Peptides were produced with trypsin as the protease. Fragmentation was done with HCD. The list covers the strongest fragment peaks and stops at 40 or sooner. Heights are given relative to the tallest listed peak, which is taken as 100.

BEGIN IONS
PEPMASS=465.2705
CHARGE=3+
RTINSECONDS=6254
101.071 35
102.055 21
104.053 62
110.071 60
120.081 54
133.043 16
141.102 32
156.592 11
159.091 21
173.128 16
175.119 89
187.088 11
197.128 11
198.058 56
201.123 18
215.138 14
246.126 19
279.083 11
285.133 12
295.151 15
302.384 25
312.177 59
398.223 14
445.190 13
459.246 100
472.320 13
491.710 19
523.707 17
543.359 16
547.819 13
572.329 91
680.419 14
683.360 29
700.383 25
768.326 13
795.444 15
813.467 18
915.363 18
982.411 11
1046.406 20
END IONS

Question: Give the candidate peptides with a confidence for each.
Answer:
1. IWSLVDHALIAR: 0.99

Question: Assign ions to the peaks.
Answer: imm H = 110.071, imm W = 159.091, y_1 = 175.119, y_7(2+) = 398.223, y_4 = 472.320, y_5 = 543.359, y_10(2+) = 547.819, y_6 = 680.419, y_7 = 795.444
Probably mixed in: M(ox)MLDHC(cam)LELQLFHR [z=4] - b_2 = 279.083, y_2 = 312.177, y_3 = 459.246, y_4 = 572.329, y_5 = 700.383, y_6 = 813.467, b_8 = 1046.406